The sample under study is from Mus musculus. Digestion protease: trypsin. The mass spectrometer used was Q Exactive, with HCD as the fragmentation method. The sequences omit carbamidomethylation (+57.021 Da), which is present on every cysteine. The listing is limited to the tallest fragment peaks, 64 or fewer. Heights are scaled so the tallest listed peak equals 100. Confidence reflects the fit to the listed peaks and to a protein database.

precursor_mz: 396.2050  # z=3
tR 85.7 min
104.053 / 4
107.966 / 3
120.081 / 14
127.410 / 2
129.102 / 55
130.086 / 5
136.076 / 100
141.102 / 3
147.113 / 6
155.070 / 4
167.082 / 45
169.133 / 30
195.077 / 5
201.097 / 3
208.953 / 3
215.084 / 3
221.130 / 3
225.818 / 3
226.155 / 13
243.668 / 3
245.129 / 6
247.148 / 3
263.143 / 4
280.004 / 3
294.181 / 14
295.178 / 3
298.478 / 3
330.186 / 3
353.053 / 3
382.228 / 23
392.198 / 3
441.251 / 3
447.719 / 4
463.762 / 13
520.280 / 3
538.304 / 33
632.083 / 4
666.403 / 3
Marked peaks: 104.053: immonium M; 120.081: immonium F; 129.102: y1-18; 130.086: y1-17; 136.076: immonium Y; 147.113: y1; 221.130: y3(2+); 226.155: internal PK; 245.129: internal PF; 294.181: y2; 382.228: y6(2+); 392.198: internal PFF; 441.251: y3; 463.762: y7(2+); 538.304: y4; 666.403: y5
Peptide: EMYPKPFFK [99%]
Mods: none
Molecular formula: C59H83N11O13S
Calculated monoisotopic mass: 1185.5893 Da
Matched intensity: 68%
Backbone bonds with an ion: 7 of 8
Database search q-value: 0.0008
From protein: Immunoglobulin superfamily member 1 (Igsf1, Q7TQA1)
Position in protein: 755-763